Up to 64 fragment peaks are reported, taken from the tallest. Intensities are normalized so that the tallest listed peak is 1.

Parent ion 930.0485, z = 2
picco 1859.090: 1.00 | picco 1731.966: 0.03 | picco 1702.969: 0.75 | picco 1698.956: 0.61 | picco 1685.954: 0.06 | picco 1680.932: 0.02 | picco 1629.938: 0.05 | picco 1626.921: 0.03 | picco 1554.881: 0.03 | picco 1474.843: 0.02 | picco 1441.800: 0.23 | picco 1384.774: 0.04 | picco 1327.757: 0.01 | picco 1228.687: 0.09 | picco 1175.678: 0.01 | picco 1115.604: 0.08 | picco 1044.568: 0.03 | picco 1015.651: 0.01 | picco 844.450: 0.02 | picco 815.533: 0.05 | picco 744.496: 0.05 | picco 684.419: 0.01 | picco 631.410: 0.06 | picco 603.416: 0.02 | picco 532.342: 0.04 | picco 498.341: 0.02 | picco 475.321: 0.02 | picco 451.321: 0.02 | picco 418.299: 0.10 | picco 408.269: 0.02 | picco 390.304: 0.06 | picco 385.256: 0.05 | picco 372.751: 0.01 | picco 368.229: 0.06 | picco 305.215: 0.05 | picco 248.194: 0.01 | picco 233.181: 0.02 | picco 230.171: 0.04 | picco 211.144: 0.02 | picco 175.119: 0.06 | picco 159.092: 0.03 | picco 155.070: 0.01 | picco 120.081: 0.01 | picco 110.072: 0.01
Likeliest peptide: (+304.21)-LGGVIALSC(+57.02)WLPLR
Probability correct: 99%
Competing matches: n/a
Calculated monoisotopic mass: 1858.0824 Da
Precursor mass error: +0.1 ppm
Protein match: Acyl-protein thioesterase 1 (LYPLA1, A0A9F2QUW6)
Location: 136-149
Protein's organism: Python bivittatus
Observed mass: 1858.082 Da
Order taken from the database: L7-S8, P12-L13
Matched peaks:
y1: 175.12
y3: 385.26
y4: 498.34
y5: 684.42
y6: 844.45
y8: 1044.57
y9: 1115.60
y10: 1228.69
y11: 1327.76
y12: 1384.77
y13: 1441.80
b1: 418.30
b2: 475.32
b3: 532.34
b4: 631.41
b5: 744.50
b6: 815.53
b8: 1015.65
b9: 1175.68
b11: 1474.84
y3-17: 368.23
a1: 390.30
a4: 603.42
prec: 1859.09
immonium W: 159.09
whole tag: 305.22

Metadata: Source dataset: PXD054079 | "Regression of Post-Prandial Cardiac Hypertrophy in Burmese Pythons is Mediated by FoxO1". The biological source of the sample is Python bivittatus. Conditions of this sample: material: heart ventricle tissue; mixed: pooled feeding timepoints (TMT multiplex). Enzyme used for proteolysis: trypsin. The peptides were measured on Q Exactive HF-X. Fragment m/z values are singly charged equivalents where a charge could be assigned, and as recorded otherwise.